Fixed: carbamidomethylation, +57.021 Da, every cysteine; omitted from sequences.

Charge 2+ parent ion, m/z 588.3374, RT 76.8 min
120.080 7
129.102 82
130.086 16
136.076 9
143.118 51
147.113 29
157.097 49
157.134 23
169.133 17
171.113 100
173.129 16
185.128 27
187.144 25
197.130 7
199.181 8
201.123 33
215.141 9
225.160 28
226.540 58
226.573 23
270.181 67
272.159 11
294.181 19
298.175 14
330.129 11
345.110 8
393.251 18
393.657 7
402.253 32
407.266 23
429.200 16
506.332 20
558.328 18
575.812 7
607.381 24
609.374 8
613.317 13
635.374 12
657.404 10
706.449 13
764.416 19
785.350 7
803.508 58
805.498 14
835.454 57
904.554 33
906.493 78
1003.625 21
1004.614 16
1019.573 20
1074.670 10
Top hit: GVLAAEEVLFK
Reliability: firm, 99%
Formula: C55H90N12O16 | Monoisotopic mass: 1174.6598 Da | Share of listed intensity explained: 40% | Cleavages seen: 9 of 10 | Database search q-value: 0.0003 | Species: Fervidobacterium gondwanense | Residues the ladder does not order: G1-V2
Interpreted peaks:
120.080 → imm F
129.102 → a2
130.086 → y1-17
147.113 → y1
157.097 → b2
270.181 → b3
294.181 → y2
330.129 → internal AEE
407.266 → y3
429.200 → internal AEEV
506.332 → y4
635.374 → y5
764.416 → y6
835.454 → y7
906.493 → y8
1019.573 → y9
Looks chimeric with: VAVTPVTLFVK, charge 2, m/z 587.37; its peaks: b2 171.113, y3 393.251, y5 607.381, y6 706.449, y8 904.554

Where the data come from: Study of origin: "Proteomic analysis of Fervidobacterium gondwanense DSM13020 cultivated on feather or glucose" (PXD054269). The sample under study is from Fervidobacterium gondwanense DSM 13020. The study asks which enzymes thermophilic Fervidobacterium strains use to degrade feather keratin, comparing cells grown on chicken feather or glucose as sole carbon source. This dataset covers the non-keratinolytic strain F. gondwanense DSM 13020, used as a negative control, with both cellular proteome and exoproteome analysed by label-free shotgun proteomics. Sample conditions: strain: DSM 13020; genome: CP126501. Digestion protease: trypsin. The spectra were recorded on Orbitrap Exploris 480.